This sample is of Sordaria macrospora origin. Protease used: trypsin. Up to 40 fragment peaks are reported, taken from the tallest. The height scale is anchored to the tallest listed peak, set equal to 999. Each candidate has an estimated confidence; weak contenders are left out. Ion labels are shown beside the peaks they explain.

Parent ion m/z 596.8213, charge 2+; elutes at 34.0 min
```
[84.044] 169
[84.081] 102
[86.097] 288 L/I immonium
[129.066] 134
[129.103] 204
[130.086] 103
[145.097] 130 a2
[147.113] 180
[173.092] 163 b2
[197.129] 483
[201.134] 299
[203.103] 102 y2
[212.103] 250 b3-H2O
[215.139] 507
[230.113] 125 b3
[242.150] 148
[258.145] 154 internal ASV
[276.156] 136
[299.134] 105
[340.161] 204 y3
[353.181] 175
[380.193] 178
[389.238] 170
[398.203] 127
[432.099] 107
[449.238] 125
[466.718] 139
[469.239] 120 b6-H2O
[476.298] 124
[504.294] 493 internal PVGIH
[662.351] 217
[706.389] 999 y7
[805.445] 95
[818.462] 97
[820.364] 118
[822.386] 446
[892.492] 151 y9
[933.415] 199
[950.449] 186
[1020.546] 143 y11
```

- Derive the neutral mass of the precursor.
  1191.628 Da, calculated as (m/z − 1.00728) × 2.

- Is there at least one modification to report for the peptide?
  None.

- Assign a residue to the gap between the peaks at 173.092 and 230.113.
  The difference is 57.021, which corresponds to glycine (G), residue mass 57.021.

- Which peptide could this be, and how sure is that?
  ATGASVPVGIHPS (99%)

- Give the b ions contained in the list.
  b2 and b3.